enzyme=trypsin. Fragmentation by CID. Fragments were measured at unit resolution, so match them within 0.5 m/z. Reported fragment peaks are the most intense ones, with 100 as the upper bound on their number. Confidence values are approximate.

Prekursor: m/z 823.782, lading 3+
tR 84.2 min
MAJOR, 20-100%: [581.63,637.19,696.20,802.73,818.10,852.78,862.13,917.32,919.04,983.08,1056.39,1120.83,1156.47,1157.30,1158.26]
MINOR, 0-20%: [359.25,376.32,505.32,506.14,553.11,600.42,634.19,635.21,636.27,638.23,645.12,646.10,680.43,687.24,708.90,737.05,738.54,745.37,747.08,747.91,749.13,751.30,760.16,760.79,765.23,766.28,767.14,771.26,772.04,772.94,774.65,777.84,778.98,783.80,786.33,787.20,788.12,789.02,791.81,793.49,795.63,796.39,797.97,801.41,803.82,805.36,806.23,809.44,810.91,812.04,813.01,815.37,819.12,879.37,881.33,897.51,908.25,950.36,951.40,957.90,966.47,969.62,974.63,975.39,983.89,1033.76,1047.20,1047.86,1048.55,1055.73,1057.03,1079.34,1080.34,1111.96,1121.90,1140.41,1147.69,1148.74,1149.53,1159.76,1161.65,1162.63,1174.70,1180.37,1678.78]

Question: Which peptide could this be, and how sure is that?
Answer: [TMT6plex]-EYDELAETQGK[TMT6plex]LEEK[TMT6plex]
How sure: 0.99

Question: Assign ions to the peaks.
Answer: [(917.32, "y12(2+)"), (637.19, "b3"), (696.20, "y8(2+)"), (818.10, "prec-H2O(3+)"), (862.13, "b11(2+)"), (852.78, "y11(2+)"), (1056.39, "y14(2+)"), (581.63, "y6(2+) or b8-H2O(2+)"), (983.08, "b13(2+)"), (505.32, "y2"), (1047.86, "b14(2+)"), (796.39, "y10(2+)"), (638.23, "b3+i"), (766.28, "b4"), (376.32, "y1"), (908.25, "y12-H2O(2+)"), (1079.34, "b7"), (634.19, "y3"), (1161.65, "y6"), (950.36, "b6"), (1080.34, "b7+i"), (879.37, "b5"), (767.14, "b4+i"), (951.40, "b6+i"), (506.14, "y2+i"), (635.21, "y3+i")]